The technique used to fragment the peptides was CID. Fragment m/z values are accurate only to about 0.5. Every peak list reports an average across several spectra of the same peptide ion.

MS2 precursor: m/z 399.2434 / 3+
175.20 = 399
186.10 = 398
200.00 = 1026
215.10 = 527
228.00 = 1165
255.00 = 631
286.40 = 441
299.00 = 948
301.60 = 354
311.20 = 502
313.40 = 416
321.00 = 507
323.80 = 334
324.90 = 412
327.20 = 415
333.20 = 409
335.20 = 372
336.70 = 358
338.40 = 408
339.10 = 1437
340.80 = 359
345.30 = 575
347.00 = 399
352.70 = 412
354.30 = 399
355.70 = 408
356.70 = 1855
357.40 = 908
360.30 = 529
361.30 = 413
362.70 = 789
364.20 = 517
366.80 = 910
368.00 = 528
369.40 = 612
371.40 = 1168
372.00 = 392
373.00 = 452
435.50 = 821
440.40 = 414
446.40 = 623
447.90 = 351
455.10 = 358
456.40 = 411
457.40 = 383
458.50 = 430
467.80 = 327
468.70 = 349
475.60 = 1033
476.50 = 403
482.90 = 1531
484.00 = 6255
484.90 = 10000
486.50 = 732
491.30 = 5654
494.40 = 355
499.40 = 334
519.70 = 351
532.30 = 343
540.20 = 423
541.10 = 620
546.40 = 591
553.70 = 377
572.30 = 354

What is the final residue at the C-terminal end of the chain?
Residue: arginine (R).

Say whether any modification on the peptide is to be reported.
No.

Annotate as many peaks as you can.
175.20 -> y1, 327.20 -> b3, 356.70 -> b7^2, 435.50 -> y8^2, 482.90 -> y9-H2O^2, 484.00 -> y4

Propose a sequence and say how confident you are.
- NVLINASPIVR (confidence 90%)

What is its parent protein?
Low specificity L-threonine aldolase (ltaE, P75823), residues 298 to 308.